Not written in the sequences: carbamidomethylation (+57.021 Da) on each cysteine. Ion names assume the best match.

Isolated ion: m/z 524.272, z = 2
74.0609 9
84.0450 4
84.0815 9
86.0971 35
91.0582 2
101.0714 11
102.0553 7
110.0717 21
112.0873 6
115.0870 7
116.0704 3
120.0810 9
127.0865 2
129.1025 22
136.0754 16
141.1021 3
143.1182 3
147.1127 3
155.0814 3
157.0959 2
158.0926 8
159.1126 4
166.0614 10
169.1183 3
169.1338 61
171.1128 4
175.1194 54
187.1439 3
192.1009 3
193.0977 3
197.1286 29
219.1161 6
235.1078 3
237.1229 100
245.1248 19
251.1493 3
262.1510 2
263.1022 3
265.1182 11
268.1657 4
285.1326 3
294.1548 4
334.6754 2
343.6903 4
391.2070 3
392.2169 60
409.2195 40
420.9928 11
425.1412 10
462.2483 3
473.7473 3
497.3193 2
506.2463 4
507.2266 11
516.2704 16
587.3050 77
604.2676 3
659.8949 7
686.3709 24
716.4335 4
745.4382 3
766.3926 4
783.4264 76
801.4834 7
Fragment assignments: y(1) at 175.1194 | y(4) at 516.2704 | y(5) at 587.3050 | y(5)^2 at 294.1548 | y(6) at 686.3709 | y(6)^2 at 343.6903 | y(7) at 783.4264 | y(7)^2 at 392.2169 | y(8)^2 at 473.7473 | b(2) at 265.1182 | y(1)-NH3 at 158.0926 | y(7)-NH3 at 766.3926 | a(1) at 74.0609 | a(2) at 237.1229 | int(VA-CO) at 143.1182 | int(PV-CO) at 169.1338 | int(VA) at 171.1128 | int(PV) at 197.1286 | int(PVA) at 268.1657 | int(HF) at 285.1326 | int(PVAGH) at 462.2483 | immonium H at 110.0717 | immonium R-NH3 at 112.0873 | immonium F at 120.0810 | immonium Y at 136.0754
Putative IDs:
  TYPVAGHFR, probability 99%
Molecular formula: C49H70N14O12
Explained intensity: 68%
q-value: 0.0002
From protein: Glutamate synthase(Ferredoxin) (FRAAL2367, Q0RN73)
Protein's organism: Frankia alni

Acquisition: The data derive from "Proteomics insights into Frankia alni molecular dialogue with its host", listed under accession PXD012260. Source organism: Frankia alni ACN14a. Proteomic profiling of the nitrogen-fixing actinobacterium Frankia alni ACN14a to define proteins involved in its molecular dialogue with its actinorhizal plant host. Sample details: strain: ACN14a. The peptides come from proteins digested with trypsin. Instrument | Q Exactive.